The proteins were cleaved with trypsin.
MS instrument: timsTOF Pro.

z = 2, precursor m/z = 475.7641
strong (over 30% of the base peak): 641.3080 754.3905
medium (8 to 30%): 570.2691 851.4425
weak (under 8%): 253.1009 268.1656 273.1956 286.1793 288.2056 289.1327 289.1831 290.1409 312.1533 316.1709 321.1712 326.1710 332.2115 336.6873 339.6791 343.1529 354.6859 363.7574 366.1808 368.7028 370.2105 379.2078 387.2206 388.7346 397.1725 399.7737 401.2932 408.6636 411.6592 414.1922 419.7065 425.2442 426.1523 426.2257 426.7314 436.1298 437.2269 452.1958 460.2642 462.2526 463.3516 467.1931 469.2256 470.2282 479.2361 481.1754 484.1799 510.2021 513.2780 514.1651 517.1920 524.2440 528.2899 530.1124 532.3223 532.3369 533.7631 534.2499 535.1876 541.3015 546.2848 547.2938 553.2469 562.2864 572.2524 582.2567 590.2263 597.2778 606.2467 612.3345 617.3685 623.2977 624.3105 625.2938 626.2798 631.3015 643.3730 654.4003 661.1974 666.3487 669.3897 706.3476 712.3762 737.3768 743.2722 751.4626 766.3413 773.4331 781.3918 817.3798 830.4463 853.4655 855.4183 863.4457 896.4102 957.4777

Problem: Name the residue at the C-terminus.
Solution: Residue: arginine (R).

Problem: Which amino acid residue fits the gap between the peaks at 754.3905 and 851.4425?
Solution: The gap equals 97.0520 and corresponds to proline (P), which has a residue mass of 97.0528.

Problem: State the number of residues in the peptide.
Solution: The peptide has 8 residues.

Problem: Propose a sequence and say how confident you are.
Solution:
* VPLATYMR	99%

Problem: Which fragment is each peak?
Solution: 289.13 = y2-NH3 | 312.15 = y5-H2O^2 | 426.23 = y7^2 | 452.20 = y3-NH3 | 467.19 = internal ATYM | 469.23 = y3 | 553.25 = y4-NH3 | 570.27 = y4 | 623.30 = y5-H2O | 641.31 = y5 | 754.39 = y6 | 851.44 = y7